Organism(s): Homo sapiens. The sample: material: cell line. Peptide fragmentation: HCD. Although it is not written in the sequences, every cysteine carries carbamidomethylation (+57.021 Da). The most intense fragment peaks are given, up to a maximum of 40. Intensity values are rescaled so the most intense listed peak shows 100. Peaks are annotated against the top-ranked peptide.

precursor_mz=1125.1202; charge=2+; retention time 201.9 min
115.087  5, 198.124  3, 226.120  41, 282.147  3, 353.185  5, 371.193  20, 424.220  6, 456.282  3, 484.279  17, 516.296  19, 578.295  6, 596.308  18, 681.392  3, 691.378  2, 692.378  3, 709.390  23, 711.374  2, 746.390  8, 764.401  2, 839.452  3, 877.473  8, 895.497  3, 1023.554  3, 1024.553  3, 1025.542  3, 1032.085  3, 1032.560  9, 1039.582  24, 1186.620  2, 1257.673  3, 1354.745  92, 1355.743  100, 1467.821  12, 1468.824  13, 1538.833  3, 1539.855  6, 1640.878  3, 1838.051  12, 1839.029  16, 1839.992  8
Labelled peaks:
371.193: int PTTA
424.220: int PQPT
484.279: int PTTAI
516.296: y4
596.308: int PQPTTA
711.374: b7
746.390: y6
764.401: b8-18
877.473: b9-18
895.497: b9
1023.554: y19-17^2
1032.085: y19^2
1039.582: y9
1257.673: y11
1354.745: y12
1355.743: y12 isotope
1467.821: y13
1468.824: y13 isotope
1538.833: y14
Best match: SVPQPTTAIPAFPPVMVPPFR, probability 90%
Modifications: none; Calculated mass: 2248.2078 Da; Mass error: +8.0 ppm; Cleavages seen: 8 of 20; Observed mass: 2248.226 Da